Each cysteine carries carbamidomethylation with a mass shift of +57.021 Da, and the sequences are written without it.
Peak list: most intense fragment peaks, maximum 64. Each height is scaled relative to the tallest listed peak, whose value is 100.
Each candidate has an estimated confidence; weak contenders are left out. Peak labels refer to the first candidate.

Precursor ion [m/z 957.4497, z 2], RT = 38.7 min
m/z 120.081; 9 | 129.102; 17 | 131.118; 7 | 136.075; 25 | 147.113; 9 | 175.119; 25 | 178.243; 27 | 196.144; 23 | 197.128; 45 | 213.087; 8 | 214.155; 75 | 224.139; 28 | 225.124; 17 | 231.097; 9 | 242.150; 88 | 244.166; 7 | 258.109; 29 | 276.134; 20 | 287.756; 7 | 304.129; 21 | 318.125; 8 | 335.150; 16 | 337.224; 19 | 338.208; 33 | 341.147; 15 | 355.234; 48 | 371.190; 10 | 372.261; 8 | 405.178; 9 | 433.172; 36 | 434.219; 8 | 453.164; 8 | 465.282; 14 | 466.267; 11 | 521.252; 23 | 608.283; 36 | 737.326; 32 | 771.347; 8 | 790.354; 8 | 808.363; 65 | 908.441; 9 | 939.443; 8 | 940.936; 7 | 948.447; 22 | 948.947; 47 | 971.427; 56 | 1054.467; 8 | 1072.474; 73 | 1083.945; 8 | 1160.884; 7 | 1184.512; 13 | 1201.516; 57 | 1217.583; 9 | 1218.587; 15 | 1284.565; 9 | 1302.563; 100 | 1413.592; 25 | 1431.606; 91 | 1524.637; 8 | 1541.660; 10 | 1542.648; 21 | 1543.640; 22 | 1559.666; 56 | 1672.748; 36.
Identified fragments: y11 = 1302.56, y12 = 1431.61, b2 = 242.15, a2 = 214.16, y9 = 1072.47, y7 = 808.36, y10 = 1201.52, y8 = 971.43, y13 = 1559.67, b3 = 355.23, prec-H2O 2+ isotope = 948.95, y5 = 608.28, y14 = 1672.75, b3-NH3 = 338.21, y6 = 737.33, int QE = 258.11, b2-H2O = 224.14, y1 = 175.12, Imm-Y = 136.08, y12-H2O = 1413.59, y4 = 521.25, prec-H2O 2+ = 948.45, y13-NH3 isotope = 1543.64, y13-NH3 = 1542.65, b3-H2O = 337.22, b2-NH3 = 225.12, y2 = 335.15, b4-H2O = 465.28, b4-NH3 = 466.27, int LQE = 371.19, y13-H2O = 1541.66, int ET = 231.10, y11-H2O = 1284.57, y9-H2O = 1054.47, int ET-H2O = 213.09, y3 = 434.22, y2-NH3 = 318.13, y7-H2O = 790.35
Top candidate: QLLQETETYAESSVCR 0.99
Modifications: only the fixed ones; Calculated mass: 1912.8837 Da; Precursor mass error: +0.6 ppm; Bonds covered: 14 of 15

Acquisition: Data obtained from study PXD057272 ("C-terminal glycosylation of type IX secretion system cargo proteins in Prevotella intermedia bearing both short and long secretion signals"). The sample was taken from Prevotella intermedia ATCC 25611 = DSM 20706. Experimental condition: strain: ATCC 25611; medium: brain-heart infusion and tryptic soy broth with hemin, vitamin K and cysteine; time: 24 h growth. Protein digestion was performed with trypsin. The experiment used Orbitrap Fusion Lumos as its mass spectrometer.